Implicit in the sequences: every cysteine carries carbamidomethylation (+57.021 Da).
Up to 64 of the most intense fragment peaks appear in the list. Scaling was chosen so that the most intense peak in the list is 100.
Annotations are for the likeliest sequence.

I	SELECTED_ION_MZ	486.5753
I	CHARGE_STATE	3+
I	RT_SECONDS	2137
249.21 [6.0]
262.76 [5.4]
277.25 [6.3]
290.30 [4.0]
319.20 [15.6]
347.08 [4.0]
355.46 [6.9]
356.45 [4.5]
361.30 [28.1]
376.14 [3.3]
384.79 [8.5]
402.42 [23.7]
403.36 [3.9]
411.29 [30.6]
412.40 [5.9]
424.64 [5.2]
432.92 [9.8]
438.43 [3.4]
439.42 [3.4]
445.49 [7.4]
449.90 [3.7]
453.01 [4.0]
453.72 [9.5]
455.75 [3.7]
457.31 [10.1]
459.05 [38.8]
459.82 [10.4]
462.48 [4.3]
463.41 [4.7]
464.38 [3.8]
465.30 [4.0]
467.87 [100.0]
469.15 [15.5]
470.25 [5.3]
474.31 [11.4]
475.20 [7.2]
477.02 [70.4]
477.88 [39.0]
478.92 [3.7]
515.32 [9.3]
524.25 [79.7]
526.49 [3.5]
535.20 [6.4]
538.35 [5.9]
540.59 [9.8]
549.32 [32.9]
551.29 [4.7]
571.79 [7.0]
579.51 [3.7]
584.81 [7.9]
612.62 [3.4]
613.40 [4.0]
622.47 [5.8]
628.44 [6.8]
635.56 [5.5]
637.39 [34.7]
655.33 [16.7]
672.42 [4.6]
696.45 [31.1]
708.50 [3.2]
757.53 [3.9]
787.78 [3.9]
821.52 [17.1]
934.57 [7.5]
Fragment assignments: 290.30 y2, 361.30 y3, 524.25 y4, 637.39 y5, 319.20 y5(2+), 672.42 y12(2+), 622.47 b7, 821.52 b9, 411.29 b9(2+), 934.57 b10, 549.32 b11(2+), 402.42 b9-H2O(2+), 459.05 b10-H2O(2+), 540.59 b11-H2O(2+), 467.87 b10(2+) or y13(3+)
Best hit: GGALHADAQLYADR
Reliability: 99%
Explained intensity: 51%
Bonds covered: 6 of 13
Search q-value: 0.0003
Source protein: Calcium-dependent secretion activator 2 (Cadps2, Q8BYR5)
Protein's organism: Mus musculus
Neutral mass: 1456.704 Da
Stretches of unproven order: A3-D7, A8-Q9, D13-R14

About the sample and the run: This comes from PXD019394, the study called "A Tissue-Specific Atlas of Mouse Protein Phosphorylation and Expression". Biological source: Mus musculus. Recorded for this sample: run type: fraction series; material: brain; extract: whole proteome, in-gel tryptic digest; fraction: 4. The digesting enzyme was trypsin. Fragmentation by CID; spectra measured on LTQ Orbitrap. The fragment scans are low resolution (about ±0.5 m/z).